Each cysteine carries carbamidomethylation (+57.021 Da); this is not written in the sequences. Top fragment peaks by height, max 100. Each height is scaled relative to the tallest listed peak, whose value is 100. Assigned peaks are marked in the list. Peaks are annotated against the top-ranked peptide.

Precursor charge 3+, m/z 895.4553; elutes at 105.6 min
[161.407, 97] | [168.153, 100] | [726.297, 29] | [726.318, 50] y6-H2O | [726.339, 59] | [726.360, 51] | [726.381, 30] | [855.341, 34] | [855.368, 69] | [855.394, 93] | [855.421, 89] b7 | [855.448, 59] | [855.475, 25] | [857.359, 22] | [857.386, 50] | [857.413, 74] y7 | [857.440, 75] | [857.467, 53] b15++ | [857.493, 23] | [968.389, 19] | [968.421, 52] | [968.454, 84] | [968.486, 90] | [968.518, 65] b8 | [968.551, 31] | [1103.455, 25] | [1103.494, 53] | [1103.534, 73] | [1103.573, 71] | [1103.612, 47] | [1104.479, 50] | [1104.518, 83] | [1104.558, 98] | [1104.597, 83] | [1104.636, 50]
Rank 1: QLQQEIDLVLQKYGGNISYESMK
Match probability: 0.60

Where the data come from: Sample details: organism: Lepyronia quadrangularis; material: spermatostyles (pooled from several males); extract: SDS-PAGE gel slice, in-gel tryptic digest; fraction: gel slice 4. Protein digestion was performed with trypsin. The instrument used was Orbitrap Fusion Lumos.